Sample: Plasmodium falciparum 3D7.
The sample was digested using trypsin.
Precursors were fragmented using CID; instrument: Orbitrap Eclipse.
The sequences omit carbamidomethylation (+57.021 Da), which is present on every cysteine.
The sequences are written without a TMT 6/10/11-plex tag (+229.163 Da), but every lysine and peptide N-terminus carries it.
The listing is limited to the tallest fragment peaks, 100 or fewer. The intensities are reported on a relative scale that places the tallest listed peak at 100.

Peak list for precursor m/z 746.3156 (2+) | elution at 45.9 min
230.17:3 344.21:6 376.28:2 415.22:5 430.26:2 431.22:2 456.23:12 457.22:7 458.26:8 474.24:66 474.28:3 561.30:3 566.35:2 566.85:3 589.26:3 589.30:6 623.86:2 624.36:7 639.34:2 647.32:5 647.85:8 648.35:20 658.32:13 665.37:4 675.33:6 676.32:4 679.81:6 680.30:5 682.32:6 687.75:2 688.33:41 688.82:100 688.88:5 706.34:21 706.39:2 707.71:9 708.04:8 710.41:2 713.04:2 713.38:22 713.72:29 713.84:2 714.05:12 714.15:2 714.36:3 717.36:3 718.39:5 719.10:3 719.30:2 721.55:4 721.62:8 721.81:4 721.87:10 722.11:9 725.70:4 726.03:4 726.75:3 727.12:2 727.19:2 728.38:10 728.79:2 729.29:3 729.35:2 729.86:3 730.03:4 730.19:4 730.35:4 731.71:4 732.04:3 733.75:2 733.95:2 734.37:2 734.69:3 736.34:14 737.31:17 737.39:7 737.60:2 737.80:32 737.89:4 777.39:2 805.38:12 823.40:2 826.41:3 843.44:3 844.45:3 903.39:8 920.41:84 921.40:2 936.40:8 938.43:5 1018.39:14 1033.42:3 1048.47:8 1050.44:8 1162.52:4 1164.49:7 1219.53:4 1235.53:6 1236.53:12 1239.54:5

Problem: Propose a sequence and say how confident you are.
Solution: NNMS(ph)FDQNGR
Posterior probability: 0.99
Close rivals: nothing close

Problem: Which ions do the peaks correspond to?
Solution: cleaved tag at 230.17 | b1 at 344.21 | a2 at 430.26 | y4-H2O at 456.23 | y4-NH3 at 457.22 | b2 at 458.26 | y4 at 474.24 | a3 at 561.30 | b3 at 589.30 | b4-H3PO4 at 658.32 | y6 at 736.34 | parent-H2O²⁺ at 737.31 | parent-NH3²⁺ at 737.80 | b6-H3PO4 at 920.41 | y8-H3PO4 at 936.40 | b6 at 1018.39 | b7-H3PO4 at 1048.47 | y9-H3PO4 at 1050.44 | b8-H3PO4 at 1162.52 | b9-H3PO4 at 1219.53

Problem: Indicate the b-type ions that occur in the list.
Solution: b1, b2, b3 and b6.

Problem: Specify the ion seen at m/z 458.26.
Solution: The identity of the m/z 458.26 peak is b2: the first 2 residues (NN), charge 1+.

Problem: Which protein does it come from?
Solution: Ubiquitin carboxyl-terminal hydrolase 1, putative (PF3D7_0104300, Q8I296), residues 2600 to 2609.

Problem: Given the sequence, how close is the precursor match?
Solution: The calculated value is m/z 746.3161, and the resulting error is -0.7 ppm.